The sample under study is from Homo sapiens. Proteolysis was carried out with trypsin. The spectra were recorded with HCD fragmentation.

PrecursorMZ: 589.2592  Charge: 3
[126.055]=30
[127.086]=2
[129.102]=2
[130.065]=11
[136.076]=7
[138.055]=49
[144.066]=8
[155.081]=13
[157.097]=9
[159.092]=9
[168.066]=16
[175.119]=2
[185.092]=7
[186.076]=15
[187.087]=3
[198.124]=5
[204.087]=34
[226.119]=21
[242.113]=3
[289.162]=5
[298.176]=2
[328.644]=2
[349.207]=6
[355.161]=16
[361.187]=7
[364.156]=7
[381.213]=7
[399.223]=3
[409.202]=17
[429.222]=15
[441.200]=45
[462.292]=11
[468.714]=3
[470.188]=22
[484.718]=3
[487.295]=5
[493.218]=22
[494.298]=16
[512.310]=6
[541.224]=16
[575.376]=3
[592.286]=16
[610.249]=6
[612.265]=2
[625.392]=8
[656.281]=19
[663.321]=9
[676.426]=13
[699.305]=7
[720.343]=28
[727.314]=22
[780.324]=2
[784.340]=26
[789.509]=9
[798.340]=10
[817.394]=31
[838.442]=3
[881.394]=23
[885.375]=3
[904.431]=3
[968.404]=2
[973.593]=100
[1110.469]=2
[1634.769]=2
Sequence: PQEDAWASPGAYGM[Oxidation]GGR
Match confidence: 99%
Modifications: oxidation on M14; Formula: C75H108N22O26S; Calculated mass: 1764.7526 Da; Intensity explained: 46%; Bonds covered: 11 of 16; From protein: BAG family molecular chaperone regulator 4 (BAG4, O95429); Location: 238-254; Taxon: Homo sapiens; Order not fixed by the main ion series: P1-Q2, W6-A7, G10-A11, G13-M14
Peak labels: [(136.076, "imm(Y)"), (159.092, "imm(W)"), (175.119, "y1"), (198.124, "a2"), (226.119, "b2"), (242.113, "int SPG"), (289.162, "y3"), (328.644, "y6 2+"), (355.161, "b3"), (409.202, "y9-CH4SO 2+"), (429.222, "y5-CH4SO"), (441.200, "y9 2+"), (470.188, "b4"), (484.718, "y10 2+"), (493.218, "y5"), (541.224, "b5"), (592.286, "y6-CH4SO"), (656.281, "y6"), (663.321, "y7-CH4SO"), (720.343, "y8-CH4SO"), (780.324, "b7-H2O"), (784.340, "y8"), (798.340, "b7"), (817.394, "y9-CH4SO"), (881.394, "y9"), (885.375, "b8"), (904.431, "y10-CH4SO")]